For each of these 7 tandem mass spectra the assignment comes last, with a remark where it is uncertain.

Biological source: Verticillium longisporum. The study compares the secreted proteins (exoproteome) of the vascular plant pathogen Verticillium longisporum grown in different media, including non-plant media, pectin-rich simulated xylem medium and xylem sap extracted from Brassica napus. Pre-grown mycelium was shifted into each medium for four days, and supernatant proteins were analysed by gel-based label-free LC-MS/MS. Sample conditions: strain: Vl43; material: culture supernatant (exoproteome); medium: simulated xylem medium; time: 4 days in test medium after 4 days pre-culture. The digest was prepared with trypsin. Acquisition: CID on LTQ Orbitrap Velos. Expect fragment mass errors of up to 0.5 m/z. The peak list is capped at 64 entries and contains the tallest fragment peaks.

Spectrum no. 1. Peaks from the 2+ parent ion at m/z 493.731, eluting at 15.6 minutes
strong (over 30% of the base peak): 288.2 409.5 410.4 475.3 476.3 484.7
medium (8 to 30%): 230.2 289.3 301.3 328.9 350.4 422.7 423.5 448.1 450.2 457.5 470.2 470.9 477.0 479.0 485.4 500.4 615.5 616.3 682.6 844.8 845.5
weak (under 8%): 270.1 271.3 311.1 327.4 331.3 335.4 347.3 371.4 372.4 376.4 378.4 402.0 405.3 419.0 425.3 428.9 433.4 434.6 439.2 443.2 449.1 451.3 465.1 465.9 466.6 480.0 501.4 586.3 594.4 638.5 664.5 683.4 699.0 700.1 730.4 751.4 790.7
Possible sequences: unidentified

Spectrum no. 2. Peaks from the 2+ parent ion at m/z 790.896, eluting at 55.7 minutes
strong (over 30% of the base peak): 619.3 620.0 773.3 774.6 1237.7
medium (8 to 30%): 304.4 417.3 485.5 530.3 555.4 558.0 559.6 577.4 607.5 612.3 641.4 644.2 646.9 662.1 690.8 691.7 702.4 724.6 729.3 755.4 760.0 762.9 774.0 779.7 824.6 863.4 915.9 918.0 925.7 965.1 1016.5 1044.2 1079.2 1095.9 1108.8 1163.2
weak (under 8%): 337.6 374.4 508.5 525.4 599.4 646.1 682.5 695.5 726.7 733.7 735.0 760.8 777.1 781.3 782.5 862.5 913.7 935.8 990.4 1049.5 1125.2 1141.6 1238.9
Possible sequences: no peptide assigned

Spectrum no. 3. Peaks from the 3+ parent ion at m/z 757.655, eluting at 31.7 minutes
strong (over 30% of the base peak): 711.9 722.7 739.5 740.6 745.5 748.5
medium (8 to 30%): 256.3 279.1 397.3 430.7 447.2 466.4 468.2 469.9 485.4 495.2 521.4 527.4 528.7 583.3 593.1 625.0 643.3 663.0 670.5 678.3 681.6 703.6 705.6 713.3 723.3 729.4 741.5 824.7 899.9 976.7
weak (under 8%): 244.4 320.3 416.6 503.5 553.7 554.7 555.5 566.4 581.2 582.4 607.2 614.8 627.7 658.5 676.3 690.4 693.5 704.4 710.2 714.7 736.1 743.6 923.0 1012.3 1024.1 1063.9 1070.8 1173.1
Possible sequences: no confident match

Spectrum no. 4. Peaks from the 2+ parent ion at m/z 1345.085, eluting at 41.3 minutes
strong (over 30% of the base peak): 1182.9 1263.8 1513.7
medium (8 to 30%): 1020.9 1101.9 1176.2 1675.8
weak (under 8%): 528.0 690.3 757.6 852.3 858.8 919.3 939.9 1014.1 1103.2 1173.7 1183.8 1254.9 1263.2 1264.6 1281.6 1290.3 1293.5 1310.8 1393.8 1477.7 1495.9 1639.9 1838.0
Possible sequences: no confident match

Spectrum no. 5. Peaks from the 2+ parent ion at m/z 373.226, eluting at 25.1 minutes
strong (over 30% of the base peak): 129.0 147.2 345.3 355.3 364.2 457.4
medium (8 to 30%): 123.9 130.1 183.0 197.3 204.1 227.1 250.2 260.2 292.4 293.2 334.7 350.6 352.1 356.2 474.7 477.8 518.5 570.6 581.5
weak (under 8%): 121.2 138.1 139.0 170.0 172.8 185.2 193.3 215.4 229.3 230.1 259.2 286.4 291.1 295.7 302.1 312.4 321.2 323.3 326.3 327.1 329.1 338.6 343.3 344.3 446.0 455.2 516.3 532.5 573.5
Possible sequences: unassigned

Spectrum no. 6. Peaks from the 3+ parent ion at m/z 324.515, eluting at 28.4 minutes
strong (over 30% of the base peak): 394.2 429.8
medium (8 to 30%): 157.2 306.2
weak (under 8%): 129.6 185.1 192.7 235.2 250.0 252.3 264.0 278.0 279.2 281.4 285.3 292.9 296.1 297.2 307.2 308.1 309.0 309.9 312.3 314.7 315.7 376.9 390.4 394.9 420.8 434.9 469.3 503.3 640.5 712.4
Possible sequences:
1. IAFHIGGEK | probable
Fragment matches: 157.2 a2; 185.1 b2; 252.3 y5++; 390.4 y4; 394.2 y7++; 429.8 y8++; 469.3 b4; 503.3 y5

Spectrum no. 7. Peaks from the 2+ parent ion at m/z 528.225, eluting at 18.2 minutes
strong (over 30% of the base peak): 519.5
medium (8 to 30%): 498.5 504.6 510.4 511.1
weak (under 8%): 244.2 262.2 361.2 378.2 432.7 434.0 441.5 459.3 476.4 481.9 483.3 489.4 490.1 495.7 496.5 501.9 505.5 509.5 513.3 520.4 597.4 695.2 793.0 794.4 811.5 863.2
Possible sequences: unknown